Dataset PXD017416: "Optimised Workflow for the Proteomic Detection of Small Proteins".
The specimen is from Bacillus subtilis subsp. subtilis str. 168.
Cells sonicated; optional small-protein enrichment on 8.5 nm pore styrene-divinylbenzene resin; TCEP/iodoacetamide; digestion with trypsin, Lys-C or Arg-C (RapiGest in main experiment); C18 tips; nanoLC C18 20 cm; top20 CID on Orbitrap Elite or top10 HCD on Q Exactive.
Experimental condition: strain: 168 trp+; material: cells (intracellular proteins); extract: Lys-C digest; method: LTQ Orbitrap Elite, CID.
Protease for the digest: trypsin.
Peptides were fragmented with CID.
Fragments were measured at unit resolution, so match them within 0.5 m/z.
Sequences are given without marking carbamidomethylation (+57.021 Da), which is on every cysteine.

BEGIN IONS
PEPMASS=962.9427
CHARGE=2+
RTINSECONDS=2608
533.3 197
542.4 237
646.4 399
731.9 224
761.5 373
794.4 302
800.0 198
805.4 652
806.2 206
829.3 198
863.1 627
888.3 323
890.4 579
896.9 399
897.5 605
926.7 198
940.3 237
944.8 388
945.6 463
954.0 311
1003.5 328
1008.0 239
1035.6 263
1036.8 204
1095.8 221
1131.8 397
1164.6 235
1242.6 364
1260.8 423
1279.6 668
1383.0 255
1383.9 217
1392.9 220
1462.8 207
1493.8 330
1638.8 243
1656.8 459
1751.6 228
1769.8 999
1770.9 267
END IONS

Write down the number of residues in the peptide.
Residue count: 16.

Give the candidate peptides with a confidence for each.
{"AEDFSDEKIEDLTYLH": "99%"}

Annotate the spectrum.
533.3 -> y4 | 646.4 -> y5 +L | 761.5 -> y6 +D | 890.4 -> y7 +E | 1003.5 -> y8 +I | 1131.8 -> y9 +K | 1260.8 -> y10 +E | 1462.8 -> y12 +SD | 731.9 -> y12 2+ | 805.4 -> y13 2+ +F | 863.1 -> y14 2+ +D | 794.4 -> b7 | 1035.6 -> b9 +KI | 1164.6 -> b10 +E | 1279.6 -> b11 +D | 1392.9 -> b12 +L | 1493.8 -> b13 +T | 1656.8 -> b14 +Y | 829.3 -> b14 2+ | 1769.8 -> b15 +L | 1638.8 -> b14-H2O | 954.0 -> p-H2O 2+ | 1770.9 -> b15 13C

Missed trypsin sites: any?
No cut occurred after K8, so the count is 1.

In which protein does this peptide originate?
UPF0435 protein YfkK (yfkK, O35019), residues 30 to 45.

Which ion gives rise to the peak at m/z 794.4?
The signal at m/z 794.4 corresponds to b7, namely the first 7 residues (AEDFSDE), charge 1+.

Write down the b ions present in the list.
b7, b9, b10, b11, b12, b13, b14 and b15.